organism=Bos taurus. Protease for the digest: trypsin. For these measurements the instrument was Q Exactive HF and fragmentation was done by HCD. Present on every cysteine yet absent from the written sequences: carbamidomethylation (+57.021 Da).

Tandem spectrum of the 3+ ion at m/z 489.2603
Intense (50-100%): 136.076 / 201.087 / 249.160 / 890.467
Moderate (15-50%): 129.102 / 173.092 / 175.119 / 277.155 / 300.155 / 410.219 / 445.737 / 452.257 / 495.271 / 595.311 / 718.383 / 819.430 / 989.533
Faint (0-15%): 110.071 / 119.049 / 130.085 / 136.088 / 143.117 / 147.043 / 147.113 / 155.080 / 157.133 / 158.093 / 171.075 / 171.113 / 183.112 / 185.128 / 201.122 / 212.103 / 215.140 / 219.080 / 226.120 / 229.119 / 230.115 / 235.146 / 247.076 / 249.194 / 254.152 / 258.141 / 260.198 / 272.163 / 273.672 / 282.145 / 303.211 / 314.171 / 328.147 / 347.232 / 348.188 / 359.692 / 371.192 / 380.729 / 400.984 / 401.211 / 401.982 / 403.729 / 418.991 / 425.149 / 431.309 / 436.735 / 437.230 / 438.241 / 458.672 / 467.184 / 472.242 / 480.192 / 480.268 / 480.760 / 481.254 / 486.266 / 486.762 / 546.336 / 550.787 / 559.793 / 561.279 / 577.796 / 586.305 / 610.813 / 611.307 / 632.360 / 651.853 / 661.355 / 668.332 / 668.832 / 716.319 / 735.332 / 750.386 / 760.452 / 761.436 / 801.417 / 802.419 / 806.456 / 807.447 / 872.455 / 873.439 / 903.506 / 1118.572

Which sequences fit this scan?
YLAEVATGDDKKR - secure

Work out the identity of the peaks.
136.076,Imm-Y
143.117,internal VA-CO
155.080,internal AT-H2O
157.133,internal LA-CO
158.093,y1-NH3
171.113,internal VA
173.092,internal AT
175.119,y1
185.128,internal LA
201.087,internal AE
201.122,internal EV-CO
212.103,internal ATG-H2O
229.119,internal EV
230.115,internal ATG
249.160,a2
273.672,y4^2
277.155,b2
282.145,internal AEV-H2O
300.155,internal AEV
303.211,y2
314.171,internal LAE
348.188,b3
359.692,y6^2
371.192,internal AEVA
401.211,y7-H2O^2
410.219,y7^2
431.309,y3
436.735,y8-H2O^2
437.230,y8-NH3^2
445.737,y8^2
486.266,y9-H2O^2
486.762,y9-NH3^2
495.271,y9^2
546.336,y4
550.787,y10-H2O^2
559.793,y10^2
586.305,y11-H2O^2
595.311,y11^2
651.853,y12^2
661.355,y5
718.383,y6
801.417,y7-H2O
802.419,y7-H2O iso1
819.430,y7
872.455,y8-H2O
873.439,y8-NH3
890.467,y8
989.533,y9
1118.572,y10